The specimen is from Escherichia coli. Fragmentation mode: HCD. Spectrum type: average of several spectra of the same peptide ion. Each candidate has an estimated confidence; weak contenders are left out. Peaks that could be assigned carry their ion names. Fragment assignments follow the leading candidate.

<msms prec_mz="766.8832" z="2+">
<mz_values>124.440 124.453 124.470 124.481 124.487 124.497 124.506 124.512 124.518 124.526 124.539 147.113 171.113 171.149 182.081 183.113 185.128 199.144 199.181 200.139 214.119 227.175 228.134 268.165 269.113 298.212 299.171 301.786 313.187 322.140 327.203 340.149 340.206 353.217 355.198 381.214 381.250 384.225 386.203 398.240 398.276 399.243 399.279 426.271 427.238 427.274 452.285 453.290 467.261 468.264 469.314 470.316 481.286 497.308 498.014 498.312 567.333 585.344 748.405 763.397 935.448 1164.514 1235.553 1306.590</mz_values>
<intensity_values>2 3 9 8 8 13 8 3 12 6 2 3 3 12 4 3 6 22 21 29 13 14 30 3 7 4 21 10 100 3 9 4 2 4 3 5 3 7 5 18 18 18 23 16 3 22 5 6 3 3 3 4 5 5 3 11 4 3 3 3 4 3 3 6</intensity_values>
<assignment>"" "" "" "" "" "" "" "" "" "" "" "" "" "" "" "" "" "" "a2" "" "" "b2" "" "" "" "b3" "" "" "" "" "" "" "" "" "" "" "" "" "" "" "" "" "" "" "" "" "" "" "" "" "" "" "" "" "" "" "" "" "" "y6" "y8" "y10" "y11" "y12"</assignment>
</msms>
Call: IIAADNGDAWVEVK[Dioxidation]
How sure: probable
Chemical formula: C67H105N17O24
Share of listed intensity explained: 9%
Backbone bonds with an ion: 5 of 13
Source protein: Chaperone protein DnaK (dnaK, P0A6Y8)
Protein positions: 93-106
Organism: Escherichia coli
Residues whose order the peaks leave open: D5-N6, G7-D8, A9-K14